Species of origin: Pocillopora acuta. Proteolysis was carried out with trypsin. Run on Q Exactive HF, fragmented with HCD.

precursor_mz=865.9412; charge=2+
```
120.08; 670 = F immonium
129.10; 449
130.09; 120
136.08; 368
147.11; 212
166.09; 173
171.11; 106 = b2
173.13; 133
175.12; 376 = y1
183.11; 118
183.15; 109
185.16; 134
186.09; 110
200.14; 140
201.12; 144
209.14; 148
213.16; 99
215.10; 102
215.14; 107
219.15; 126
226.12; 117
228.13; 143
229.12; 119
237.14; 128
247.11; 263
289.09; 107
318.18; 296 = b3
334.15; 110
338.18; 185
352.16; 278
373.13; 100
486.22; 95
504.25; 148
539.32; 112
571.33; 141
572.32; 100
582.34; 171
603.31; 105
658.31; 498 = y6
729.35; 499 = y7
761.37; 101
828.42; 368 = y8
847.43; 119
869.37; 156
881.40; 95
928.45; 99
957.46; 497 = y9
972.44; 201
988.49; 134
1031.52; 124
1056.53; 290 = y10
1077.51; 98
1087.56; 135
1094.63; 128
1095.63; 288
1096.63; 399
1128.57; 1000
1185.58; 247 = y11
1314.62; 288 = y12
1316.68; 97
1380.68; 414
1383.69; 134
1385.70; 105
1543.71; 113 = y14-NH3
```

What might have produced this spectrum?
GIFVEEVEVAPAEADR
Reliability: highly likely
Other possibilities: -

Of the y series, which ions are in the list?
y1, y6, y7, y8, y9, y10, y11 and y12.

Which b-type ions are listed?
b2 and b3.

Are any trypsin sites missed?
None were missed.

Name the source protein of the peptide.
PLAT domain-containing protein (pdam_00000724, A0A3M6TVE9, Pocillopora damicornis), residues 519 to 534; the same sequence is also encoded elsewhere (other genes: 1).